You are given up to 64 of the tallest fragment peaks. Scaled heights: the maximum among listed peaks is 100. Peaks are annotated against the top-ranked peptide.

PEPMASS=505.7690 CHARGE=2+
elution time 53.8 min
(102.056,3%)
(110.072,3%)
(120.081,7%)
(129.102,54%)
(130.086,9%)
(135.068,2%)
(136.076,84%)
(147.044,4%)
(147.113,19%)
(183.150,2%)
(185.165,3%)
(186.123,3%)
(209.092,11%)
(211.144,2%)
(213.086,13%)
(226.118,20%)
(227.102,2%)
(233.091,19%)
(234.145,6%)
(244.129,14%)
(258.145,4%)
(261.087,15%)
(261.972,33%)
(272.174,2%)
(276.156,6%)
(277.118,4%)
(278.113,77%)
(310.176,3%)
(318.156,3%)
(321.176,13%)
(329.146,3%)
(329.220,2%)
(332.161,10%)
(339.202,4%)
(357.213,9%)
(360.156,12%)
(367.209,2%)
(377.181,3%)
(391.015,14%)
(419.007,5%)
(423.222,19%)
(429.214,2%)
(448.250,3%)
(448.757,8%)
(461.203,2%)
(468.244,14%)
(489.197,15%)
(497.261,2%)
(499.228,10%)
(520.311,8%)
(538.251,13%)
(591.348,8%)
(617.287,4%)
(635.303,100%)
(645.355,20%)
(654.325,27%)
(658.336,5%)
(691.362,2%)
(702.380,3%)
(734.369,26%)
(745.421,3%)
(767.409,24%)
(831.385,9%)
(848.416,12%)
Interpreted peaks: {"147.11": "y(1) +K", "234.15": "y(2) +S", "321.18": "y(3) +S", "468.24": "y(4) +F", "654.33": "y(5) +W", "767.41": "y(6) +I", "244.13": "b(2) +DK", "357.21": "b(3) +I", "129.10": "y(1)-H2O", "130.09": "y(1)-NH3", "226.12": "b(2)-H2O", "227.10": "b(2)-NH3", "339.20": "b(3)-H2O", "329.22": "a(3)", "497.26": "precursor-NH3 2+", "120.08": "Imm-F"}
Likeliest peptide: DKIWFSSK 0.99
Modifications: none | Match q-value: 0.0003 | Source protein: Male fertility factor kl3 (kl-3, A8Y5B7) | Position in protein: 2804-2811 | Organism: Drosophila melanogaster | Precursor neutral mass: 1009.523 Da | Order taken from the database: D1-K2

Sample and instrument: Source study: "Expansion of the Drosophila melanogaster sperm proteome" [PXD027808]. Source species: Drosophila melanogaster. Recorded for this sample: strain: w1118; material: sperm from seminal vesicles; time: 7 days old; medium: cornmeal medium. Peptides were generated by digestion with trypsin. Spectrometer: Q Exactive.